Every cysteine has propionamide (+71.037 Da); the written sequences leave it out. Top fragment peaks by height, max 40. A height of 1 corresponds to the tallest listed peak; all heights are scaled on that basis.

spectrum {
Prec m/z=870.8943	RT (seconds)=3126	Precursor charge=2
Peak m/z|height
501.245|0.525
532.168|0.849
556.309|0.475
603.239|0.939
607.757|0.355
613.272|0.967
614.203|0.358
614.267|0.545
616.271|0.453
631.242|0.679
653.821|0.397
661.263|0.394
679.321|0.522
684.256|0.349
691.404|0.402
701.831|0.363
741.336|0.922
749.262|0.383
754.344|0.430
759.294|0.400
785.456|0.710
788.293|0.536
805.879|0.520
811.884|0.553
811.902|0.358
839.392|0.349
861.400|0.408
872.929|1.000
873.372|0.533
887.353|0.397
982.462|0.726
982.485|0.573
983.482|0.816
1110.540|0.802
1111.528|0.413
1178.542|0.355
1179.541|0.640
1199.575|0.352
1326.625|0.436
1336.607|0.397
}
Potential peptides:
1. [Formyl]-EMQDVQGALQCYTR (0.40)
Neutral mass: 1739.774 Da
Labelled peaks:
613.272 y4
741.336 y5
982.485 y8
1110.540 y9
532.168 b4
631.242 b5
759.294 b6
887.353 b8
653.821 y11-18^2
614.203 b5-17

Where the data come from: Origin (species): Homo sapiens. Sample details: material: cerebral cortex; clinical group: chronic traumatic encephalopathy; extract: sarkosyl-insoluble fraction. The sample was digested using trypsin. For these measurements the instrument was timsTOF Pro.